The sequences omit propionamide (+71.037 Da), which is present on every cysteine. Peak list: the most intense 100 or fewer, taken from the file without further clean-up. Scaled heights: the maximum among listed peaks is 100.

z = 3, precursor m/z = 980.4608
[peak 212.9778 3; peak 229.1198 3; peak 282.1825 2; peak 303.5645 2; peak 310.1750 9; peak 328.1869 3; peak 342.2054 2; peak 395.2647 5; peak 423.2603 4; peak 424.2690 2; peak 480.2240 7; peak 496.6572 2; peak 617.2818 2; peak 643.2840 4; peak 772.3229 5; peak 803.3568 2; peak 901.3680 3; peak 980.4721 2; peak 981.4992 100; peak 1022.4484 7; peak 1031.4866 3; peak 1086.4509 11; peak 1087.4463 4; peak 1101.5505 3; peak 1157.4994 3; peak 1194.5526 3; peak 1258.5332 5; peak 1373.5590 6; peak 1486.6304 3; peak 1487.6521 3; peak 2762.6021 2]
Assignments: internal ID = 229.1198 | a3 = 282.1825 | b3 = 310.1750 | internal VID = 328.1869 | a4 = 395.2647 | b4 = 423.2603 | y4 = 480.2240 | y5 = 643.2840 | y6 = 772.3229 | y7 = 901.3680 | y9-CH4SO = 1022.4484 | y9 = 1086.4509 | y9 isotope = 1087.4463 | y10 = 1157.4994 | y11 = 1258.5332 | y12 = 1373.5590 | y13 = 1486.6304
Rank 1: (pyro)-QVVIDGETCLLDILDTAGQEEYSAM(ox)R (0.90)
Mods: cyclisation to pyroglutamate on the N-terminus and oxidation on M25; Chemical formula: C124H199N31O47S2; Calculated mass: 2938.3576 Da; Error: +1.0 ppm; Cleavages seen: 11 of 25

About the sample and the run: This one is from Bos taurus. The sample: strain: German Holstein; material: kidney cortex and medulla; medium: total mixed ration, 15% crude protein. The enzyme used for digestion was trypsin. Run on Q Exactive HF.